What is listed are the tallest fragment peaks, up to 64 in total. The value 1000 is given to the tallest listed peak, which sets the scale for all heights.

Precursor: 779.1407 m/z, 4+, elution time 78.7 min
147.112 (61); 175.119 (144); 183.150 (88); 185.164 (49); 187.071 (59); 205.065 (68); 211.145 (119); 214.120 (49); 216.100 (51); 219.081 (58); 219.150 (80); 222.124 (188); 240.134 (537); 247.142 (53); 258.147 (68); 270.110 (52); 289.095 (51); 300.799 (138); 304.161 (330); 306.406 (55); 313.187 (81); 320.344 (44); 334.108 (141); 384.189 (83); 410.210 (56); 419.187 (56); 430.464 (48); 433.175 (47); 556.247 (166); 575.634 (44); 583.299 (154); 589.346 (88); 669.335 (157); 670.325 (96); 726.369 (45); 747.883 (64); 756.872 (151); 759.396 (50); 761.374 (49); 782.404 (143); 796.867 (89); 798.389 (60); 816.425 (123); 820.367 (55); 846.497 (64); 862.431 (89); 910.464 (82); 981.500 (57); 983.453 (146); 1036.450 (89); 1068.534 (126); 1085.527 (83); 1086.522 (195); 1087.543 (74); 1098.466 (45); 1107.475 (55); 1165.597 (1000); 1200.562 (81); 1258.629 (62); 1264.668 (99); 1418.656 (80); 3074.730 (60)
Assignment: EKPLIQHPTDSQAAM[Oxidation]GEVPSAQILHDER
Confidence in the match: 0.90
Other contenders: n/a
Mods: oxidation on M15; Theoretical neutral mass: 3112.5248 Da; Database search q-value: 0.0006; Observed mass: 3112.534 Da; Order not fixed by the main ion series: E1-K2, P3-H7, P8-E17
Labelled peaks: y1 = 175.119, int PL-CO = 183.150, int GE = 187.071, int M[Oxidation]G = 205.065, int PL = 211.145, int SQ = 216.100, int AM[Oxidation] = 219.081, b2-H2O = 240.134, b2 = 258.147, y4-NH3²⁺ = 270.110, y2 = 304.161, int AQI = 313.187, int M[Oxidation]GE = 334.108, int PSAQ = 384.189, y3 = 419.187, int M[Oxidation]GEV = 433.175, y4 = 556.247, y10²⁺ = 583.299, int PLIQH = 589.346, y5 = 669.335, y6 = 782.404, b7 = 846.497, y7 = 910.464, y8 = 981.500, y9 = 1068.534, y10 = 1165.597, y11 = 1264.668

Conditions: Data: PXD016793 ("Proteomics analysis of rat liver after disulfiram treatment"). The sample was taken from Rattus norvegicus. The sample: strain: Sprague-Dawley; material: liver; treatment: none (standard diet alone); dose: 0 mg/kg body weight; medium: standard diet; time: 12 weeks. Protein digestion was performed with trypsin. Measured on Q Exactive (HCD).